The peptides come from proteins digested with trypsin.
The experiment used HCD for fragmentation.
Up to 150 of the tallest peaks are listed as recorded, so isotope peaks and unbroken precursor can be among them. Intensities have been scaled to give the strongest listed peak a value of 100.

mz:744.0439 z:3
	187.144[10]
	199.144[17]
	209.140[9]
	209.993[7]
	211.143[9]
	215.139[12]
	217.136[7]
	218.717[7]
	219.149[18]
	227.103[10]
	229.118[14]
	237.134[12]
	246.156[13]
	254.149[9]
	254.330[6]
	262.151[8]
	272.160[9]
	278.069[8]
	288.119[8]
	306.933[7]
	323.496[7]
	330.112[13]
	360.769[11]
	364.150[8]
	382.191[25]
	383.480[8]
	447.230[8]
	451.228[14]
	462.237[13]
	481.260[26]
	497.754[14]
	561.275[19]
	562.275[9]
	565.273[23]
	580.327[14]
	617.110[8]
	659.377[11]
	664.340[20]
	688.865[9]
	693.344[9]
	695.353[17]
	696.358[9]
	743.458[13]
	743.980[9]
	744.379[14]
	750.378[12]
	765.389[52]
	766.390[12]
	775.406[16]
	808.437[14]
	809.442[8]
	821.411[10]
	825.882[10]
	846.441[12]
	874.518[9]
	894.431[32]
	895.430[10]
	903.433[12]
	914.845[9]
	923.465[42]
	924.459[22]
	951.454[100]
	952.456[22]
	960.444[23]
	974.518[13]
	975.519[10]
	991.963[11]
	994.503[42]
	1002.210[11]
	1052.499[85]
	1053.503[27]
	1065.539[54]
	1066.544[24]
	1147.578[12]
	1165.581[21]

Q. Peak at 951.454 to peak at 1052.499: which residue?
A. Difference 101.045, in line with threonine (T) (residue mass 101.048).

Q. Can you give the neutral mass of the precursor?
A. The expression (m/z − 1.00728) × 3 evaluates to 2229.110 Da.

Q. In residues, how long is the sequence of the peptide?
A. A total of 20 residues.

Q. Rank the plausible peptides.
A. MIHVVDLDAALTGETVNFER (0.99)

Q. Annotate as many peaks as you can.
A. internal LT-28 (187.144), internal VV (199.144), internal HV-28 (209.140), internal LT (215.139), a2 (217.136), internal DL (229.118), internal HV (237.134), internal LTG-18 (254.149), internal LTG (272.160), internal TGE (288.119), b3 (382.191), y3 (451.228), b8(2+) (462.237), b4 (481.260), b9(2+) (497.754), y4 (565.273), b5 (580.327), y5 (664.340), b6 (695.353), b6 13C (696.358), y6 (765.389), y6 13C (766.390), b7 (808.437), b7 13C (809.442), y7 (894.431), y7 13C (895.430), b8 (923.465), y8 (951.454), y8 13C (952.456), b9 (994.503), y9 (1052.499), y9 13C (1053.503), b10 (1065.539), b10 13C (1066.544), y10-18 (1147.578), y10 (1165.581)

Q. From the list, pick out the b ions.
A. b3, b4, b5, b6, b7, b8, b9 and b10.